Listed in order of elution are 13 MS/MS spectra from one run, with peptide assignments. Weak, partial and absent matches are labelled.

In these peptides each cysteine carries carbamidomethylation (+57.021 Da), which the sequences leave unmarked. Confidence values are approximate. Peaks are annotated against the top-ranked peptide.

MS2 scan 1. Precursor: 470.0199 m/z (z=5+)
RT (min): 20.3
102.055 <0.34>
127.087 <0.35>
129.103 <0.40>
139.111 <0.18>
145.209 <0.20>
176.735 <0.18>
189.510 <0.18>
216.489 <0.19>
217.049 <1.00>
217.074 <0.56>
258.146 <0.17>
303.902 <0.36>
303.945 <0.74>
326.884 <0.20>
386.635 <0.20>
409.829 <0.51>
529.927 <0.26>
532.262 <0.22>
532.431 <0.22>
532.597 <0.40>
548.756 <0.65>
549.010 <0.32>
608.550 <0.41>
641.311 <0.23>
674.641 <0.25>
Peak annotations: none
Peptide matches: unassigned

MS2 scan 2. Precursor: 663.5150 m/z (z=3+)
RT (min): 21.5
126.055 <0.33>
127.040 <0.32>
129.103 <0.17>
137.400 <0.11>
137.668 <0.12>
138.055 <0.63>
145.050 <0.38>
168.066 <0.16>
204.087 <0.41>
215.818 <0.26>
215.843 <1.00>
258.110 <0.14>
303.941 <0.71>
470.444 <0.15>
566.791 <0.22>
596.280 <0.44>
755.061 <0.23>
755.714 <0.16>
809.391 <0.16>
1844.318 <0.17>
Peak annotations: none
Peptide matches: unidentified

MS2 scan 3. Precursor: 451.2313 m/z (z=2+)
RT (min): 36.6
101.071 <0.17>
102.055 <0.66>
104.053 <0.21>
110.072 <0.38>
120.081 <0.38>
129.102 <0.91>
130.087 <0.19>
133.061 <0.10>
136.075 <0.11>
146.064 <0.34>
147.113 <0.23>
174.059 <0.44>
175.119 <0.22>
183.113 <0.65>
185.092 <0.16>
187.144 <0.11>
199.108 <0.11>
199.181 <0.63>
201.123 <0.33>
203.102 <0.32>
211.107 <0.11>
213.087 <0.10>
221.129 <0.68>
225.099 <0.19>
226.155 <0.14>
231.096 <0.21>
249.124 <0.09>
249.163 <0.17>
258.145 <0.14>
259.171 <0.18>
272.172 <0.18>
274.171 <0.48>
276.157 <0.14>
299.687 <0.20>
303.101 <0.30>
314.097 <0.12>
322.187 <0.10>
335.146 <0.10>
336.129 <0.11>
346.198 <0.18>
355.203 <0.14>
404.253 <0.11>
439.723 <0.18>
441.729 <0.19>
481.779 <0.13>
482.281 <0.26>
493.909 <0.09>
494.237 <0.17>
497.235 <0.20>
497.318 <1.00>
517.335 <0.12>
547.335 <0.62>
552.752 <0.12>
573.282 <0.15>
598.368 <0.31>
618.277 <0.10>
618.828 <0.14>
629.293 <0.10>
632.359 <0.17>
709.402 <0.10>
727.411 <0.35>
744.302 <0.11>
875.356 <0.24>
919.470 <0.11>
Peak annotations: none
Peptide matches: unassigned

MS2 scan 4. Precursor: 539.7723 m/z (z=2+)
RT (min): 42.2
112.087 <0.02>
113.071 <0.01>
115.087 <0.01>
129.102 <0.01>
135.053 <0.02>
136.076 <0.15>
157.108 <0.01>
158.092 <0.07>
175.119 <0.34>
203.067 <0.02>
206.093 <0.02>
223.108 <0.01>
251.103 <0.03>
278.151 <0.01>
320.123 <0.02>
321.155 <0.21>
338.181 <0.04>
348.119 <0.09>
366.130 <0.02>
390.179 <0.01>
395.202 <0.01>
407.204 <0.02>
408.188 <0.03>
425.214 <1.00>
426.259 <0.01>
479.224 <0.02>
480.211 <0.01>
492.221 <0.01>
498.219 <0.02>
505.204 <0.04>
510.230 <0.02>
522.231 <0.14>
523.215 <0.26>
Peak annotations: none
Peptide matches: unidentified

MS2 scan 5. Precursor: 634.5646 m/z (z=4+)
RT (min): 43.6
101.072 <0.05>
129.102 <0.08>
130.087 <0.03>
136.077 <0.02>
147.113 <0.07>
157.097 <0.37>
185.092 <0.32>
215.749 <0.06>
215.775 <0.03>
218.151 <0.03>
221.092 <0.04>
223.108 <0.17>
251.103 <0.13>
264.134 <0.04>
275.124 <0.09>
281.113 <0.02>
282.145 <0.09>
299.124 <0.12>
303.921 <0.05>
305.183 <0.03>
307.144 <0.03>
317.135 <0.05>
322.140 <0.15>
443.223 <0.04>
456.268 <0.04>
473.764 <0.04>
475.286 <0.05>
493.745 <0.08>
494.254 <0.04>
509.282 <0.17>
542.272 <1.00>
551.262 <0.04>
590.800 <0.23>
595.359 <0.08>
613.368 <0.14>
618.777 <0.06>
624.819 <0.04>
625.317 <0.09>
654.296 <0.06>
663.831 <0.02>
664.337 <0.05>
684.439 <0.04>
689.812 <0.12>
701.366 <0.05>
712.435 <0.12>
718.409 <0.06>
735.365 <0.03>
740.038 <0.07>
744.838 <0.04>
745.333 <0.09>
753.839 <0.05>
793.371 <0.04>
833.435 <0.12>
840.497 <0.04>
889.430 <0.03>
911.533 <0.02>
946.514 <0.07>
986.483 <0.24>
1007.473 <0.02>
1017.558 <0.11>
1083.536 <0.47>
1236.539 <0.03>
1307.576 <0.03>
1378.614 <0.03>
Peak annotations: none
Peptide matches: no confident match
Several fragments fit a peptide of similar m/z: SYALDKDVASAK, charge 2, m/z 634.33; its peaks: y1+ 147.113, y2+ 218.151, b2+ 251.103, y3+ 305.183, b3+ 322.140, y5+ 475.286, y7+ 718.409, b7+ 793.371, y8+ 833.435, y9+ 946.514, y10+ 1017.558

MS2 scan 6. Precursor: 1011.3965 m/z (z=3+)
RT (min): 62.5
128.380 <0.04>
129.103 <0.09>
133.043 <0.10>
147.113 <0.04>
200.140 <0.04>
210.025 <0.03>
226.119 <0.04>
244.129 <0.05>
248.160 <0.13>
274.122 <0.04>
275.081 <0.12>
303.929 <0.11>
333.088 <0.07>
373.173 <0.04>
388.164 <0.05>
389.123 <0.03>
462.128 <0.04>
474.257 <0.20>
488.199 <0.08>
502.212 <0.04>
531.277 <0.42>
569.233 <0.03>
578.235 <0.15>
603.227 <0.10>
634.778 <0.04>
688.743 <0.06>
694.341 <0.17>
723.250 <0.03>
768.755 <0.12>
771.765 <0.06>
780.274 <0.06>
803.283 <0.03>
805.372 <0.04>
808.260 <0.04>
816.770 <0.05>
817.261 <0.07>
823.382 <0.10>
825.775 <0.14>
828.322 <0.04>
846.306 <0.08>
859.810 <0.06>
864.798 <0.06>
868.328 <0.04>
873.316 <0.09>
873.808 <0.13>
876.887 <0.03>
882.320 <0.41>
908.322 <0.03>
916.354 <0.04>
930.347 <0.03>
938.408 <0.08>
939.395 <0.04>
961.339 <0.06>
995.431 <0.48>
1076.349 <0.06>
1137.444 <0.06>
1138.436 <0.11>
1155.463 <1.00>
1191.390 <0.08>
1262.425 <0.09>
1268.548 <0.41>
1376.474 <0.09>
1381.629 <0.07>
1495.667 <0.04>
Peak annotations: none
Peptide matches: not identified

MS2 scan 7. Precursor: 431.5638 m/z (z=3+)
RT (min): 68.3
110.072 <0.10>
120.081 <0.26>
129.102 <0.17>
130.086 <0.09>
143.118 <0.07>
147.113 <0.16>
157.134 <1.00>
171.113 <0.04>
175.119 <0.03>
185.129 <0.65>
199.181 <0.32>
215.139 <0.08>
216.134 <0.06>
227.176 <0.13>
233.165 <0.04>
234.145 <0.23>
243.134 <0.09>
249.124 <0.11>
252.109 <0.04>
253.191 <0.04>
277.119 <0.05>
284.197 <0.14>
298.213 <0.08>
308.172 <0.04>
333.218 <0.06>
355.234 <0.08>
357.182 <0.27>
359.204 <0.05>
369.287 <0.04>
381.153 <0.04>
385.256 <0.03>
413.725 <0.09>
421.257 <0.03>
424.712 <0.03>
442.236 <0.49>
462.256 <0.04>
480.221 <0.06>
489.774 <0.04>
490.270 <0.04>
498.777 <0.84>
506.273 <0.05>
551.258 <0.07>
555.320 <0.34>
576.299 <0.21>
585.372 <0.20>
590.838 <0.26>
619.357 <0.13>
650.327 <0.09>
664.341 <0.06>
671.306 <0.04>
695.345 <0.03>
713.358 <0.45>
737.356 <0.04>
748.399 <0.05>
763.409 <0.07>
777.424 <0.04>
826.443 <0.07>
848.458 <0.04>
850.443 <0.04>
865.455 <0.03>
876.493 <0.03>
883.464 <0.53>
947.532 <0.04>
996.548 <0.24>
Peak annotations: none
Peptide matches: none found
Several fragments fit a peptide of similar m/z: LAILGIHNEVSK, charge 3, m/z 431.92; its peaks: y1+ 147.113, b2+ 185.129, y2+ 234.145, b3+ 298.213, y4+ 462.256, y5+ 576.299, y6+ 713.358, y7+ 826.443, y8+ 883.464, y9+ 996.548

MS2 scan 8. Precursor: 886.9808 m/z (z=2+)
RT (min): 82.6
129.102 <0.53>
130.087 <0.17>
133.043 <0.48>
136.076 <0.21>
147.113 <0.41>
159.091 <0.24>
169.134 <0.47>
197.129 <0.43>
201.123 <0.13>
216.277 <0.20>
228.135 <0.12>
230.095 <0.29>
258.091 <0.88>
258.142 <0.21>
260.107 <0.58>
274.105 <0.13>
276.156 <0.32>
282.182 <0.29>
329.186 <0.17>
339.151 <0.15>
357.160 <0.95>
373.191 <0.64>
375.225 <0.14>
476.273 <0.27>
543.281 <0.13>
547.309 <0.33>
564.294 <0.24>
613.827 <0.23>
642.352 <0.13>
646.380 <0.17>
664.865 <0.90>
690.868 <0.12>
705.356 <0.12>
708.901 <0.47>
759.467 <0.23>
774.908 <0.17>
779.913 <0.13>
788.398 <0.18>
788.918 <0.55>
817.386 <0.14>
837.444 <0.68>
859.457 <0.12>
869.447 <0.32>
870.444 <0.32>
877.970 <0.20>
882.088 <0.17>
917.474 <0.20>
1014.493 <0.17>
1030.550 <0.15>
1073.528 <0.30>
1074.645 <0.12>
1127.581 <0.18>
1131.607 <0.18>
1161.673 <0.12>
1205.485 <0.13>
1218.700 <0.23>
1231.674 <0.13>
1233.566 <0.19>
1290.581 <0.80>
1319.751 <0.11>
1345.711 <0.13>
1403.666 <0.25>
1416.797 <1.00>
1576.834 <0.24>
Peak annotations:
* 147.113 = y1+ +K
* 917.474 = y9+
* 1030.550 = y10+ +L
* 1131.607 = y11+ +T
* 1345.711 = y13+ +DV
* 837.444 = y17++
* 201.123 = b2+ +VT
* 258.142 = b3+ +G
* 329.186 = b4+ +A
* 543.281 = b6+ +VD
* 642.352 = b7+ +V
* 129.102 = y1-H2O+
* 130.087 = y1-NH3+
* 877.970 = precursor-H2O++
Peptide matches:
1. VTGAVDVTLGAVQNSVDK	very likely, 90%

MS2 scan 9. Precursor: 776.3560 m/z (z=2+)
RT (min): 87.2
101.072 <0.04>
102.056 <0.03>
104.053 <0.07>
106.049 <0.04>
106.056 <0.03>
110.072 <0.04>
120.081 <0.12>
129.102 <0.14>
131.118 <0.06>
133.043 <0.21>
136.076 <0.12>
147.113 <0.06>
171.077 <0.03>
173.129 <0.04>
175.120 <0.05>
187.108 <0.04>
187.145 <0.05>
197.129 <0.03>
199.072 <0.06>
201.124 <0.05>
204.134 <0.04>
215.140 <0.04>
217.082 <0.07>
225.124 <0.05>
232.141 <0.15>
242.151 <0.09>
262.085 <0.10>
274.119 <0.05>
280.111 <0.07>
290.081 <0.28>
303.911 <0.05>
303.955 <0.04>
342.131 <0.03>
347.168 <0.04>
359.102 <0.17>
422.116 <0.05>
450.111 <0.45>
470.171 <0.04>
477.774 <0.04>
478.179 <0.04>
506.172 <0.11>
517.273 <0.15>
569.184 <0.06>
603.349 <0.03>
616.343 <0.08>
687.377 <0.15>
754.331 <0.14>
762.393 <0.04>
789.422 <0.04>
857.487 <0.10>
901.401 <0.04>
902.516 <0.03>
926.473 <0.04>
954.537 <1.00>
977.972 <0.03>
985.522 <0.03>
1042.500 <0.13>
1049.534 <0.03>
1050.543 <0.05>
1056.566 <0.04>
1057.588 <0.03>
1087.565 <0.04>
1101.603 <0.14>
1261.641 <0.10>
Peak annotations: none
Peptide matches: no confident match

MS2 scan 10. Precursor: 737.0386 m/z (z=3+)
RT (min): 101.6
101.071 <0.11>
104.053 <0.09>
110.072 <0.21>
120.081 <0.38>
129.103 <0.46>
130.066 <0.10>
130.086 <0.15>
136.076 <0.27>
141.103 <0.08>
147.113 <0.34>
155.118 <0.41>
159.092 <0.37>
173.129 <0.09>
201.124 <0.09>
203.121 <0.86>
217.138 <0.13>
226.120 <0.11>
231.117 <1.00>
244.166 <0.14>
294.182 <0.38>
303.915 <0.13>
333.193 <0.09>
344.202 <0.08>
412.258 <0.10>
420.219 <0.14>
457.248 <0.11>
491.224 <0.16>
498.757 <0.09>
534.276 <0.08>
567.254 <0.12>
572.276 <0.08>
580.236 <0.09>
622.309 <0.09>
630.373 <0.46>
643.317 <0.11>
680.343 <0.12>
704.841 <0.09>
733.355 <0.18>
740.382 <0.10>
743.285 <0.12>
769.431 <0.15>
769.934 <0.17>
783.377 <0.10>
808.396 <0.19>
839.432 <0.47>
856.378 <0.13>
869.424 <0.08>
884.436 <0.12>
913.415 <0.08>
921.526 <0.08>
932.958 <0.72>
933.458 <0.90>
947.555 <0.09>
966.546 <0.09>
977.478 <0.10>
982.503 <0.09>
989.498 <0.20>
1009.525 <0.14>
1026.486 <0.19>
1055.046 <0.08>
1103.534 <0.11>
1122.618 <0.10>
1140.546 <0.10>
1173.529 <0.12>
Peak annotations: none
Peptide matches: no reliable match

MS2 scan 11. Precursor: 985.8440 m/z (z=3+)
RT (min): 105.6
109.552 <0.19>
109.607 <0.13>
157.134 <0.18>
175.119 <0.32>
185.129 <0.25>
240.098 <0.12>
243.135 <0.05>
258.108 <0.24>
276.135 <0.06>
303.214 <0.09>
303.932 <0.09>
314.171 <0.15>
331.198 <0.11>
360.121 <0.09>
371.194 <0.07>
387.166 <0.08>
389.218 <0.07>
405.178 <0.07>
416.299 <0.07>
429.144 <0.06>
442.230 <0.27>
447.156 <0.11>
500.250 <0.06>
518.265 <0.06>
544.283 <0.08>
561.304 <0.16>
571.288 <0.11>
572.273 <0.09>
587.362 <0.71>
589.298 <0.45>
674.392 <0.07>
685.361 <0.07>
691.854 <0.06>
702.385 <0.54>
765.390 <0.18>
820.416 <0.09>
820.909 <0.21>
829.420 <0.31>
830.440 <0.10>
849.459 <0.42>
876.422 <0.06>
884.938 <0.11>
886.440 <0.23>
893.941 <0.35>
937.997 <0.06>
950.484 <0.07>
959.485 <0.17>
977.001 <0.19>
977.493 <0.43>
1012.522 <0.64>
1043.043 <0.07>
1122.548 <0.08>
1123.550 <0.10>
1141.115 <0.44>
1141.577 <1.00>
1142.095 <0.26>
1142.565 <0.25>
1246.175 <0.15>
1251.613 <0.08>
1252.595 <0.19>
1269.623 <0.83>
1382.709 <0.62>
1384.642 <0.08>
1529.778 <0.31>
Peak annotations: none
Peptide matches: unidentified
Several fragments fit a peptide of similar m/z: ALEQFLQEYFDGNLKR, charge 2, m/z 986.00; its peaks: y1+ 175.119, b2+ 185.129, y2+ 303.214, b3+ 314.171, y3+ 416.299, b4+ 442.230, y5+ 587.362, b5+ 589.298, b6+ 702.385, b7+ 830.440, y7+ 849.459, b8+ 959.485, y8+ 1012.522, b9+ 1122.548, b10+ 1269.623, y11+ 1382.709, b11+ 1384.642, y12+ 1529.778

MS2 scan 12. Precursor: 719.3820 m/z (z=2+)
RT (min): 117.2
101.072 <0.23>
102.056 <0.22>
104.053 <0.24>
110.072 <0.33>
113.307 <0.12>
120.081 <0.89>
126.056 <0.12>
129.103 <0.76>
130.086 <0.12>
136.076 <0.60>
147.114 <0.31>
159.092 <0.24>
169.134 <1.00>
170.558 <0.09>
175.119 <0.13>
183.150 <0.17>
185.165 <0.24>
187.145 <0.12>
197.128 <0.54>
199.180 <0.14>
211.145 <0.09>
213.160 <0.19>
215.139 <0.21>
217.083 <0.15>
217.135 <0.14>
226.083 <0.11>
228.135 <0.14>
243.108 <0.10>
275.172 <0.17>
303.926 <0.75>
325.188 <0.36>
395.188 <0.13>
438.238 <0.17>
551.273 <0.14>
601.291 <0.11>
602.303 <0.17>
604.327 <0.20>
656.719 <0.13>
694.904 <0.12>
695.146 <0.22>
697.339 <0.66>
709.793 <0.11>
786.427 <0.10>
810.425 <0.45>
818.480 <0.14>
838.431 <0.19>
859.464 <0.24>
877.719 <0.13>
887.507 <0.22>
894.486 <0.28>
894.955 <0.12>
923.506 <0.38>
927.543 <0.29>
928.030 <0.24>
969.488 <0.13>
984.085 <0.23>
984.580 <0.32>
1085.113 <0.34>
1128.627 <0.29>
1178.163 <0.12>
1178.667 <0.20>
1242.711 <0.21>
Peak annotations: none
Peptide matches: no reliable match

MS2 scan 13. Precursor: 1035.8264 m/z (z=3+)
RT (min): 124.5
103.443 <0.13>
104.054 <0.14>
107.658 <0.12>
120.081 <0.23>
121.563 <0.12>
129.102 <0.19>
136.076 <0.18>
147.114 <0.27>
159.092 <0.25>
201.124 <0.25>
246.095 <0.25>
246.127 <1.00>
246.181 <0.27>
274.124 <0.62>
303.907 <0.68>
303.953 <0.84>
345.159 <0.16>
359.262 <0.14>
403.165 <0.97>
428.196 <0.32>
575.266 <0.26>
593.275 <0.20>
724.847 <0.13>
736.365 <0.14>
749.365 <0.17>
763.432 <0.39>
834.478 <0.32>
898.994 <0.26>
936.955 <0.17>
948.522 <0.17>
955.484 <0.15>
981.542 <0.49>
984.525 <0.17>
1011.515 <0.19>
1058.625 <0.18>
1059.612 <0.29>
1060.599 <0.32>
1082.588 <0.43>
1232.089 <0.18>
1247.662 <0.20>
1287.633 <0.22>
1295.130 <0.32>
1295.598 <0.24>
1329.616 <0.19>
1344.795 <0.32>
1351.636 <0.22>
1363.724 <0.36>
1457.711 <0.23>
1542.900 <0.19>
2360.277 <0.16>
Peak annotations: none
Peptide matches: unknown

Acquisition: organism=Mus musculus. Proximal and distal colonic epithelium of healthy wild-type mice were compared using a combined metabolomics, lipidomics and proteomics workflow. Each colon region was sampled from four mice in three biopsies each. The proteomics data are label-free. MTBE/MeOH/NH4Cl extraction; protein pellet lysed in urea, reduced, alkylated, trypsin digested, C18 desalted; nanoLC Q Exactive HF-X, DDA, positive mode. Sample conditions: genotype: wild type; health: healthy. The enzyme used for digestion was trypsin. The instrument in this experiment was Q Exactive HF-X; ions were fragmented by HCD.